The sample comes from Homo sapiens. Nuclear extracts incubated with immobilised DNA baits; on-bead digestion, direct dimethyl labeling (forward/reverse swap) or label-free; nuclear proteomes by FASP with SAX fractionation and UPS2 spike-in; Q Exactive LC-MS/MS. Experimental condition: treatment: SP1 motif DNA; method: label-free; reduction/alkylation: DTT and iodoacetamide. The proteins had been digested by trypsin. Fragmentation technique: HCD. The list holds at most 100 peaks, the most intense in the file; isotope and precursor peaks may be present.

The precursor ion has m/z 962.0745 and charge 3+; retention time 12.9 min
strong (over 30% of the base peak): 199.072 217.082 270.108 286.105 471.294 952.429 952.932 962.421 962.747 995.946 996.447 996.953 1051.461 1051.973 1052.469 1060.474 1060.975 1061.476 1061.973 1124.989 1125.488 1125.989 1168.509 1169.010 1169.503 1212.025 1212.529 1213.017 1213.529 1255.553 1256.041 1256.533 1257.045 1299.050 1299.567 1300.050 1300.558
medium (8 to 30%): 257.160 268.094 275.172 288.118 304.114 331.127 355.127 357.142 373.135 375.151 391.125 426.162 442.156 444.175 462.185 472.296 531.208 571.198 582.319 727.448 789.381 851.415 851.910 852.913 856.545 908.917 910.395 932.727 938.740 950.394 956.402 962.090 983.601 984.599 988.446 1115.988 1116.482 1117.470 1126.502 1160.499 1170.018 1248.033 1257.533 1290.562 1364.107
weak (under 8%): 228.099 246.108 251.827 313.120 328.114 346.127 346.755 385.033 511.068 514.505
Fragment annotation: 275.17 is y2+ +QK; 471.29 is y4+ +PV; 727.45 is y6+ +KQ; 983.60 is y8+ +QK; 908.92 is y15++; 952.43 is y16++ +S; 995.95 is y17++ +S; 1060.47 is y18++ +E; 1124.99 is y19++ +E; 1168.51 is y20++ +S; 1212.03 is y21++ +S; 1255.55 is y22++ +S; 1299.05 is y23++ +S; 288.12 is b3+ +ASE; 375.15 is b4+ +S; 462.19 is b5+ +S; 257.16 is y2-H2O+; 582.32 is y5-NH3+; 1051.46 is y18-H2O++; 1115.99 is y19-H2O++; 270.11 is b3-H2O+; 357.14 is b4-H2O+; 444.18 is b5-H2O+; 531.21 is b6-H2O+; 956.40 is precursor-NH3+++; 199.07 is internal SE-H2O; 217.08 is internal SE; 286.11 is internal SES-H2O; 304.11 is internal SES; 328.11 is internal SEE-H2O; 346.13 is internal SEE; 355.13 is internal EDQ-H2O; 373.14 is internal EDQ; 472.30 is y4+ isotope; 952.93 is y16++ isotope; 984.60 is y8+ isotope; 996.45 is y17++ isotope; 996.95 is y17++ 2nd isotope; 1060.98 is y18++ isotope; 1061.48 is y18++ 2nd isotope; 1061.97 is y18++ 3rd isotope; 1116.48 is y19-H2O++ isotope; 1125.49 is y19++ isotope; 1125.99 is y19++ 2nd isotope; 1169.01 is y20++ isotope; 1169.50 is y20++ 2nd isotope; 1212.53 is y21++ isotope
Rank 1: ASESSSSEESSDDDDEEDQKKQPVQK
Confidence: 99%
Mods: none
Theoretical neutral mass: 2883.2014 Da
Matched intensity: 65%
Cleavages seen: 13 of 25
Species: Homo sapiens
Neutral mass: 2883.202 Da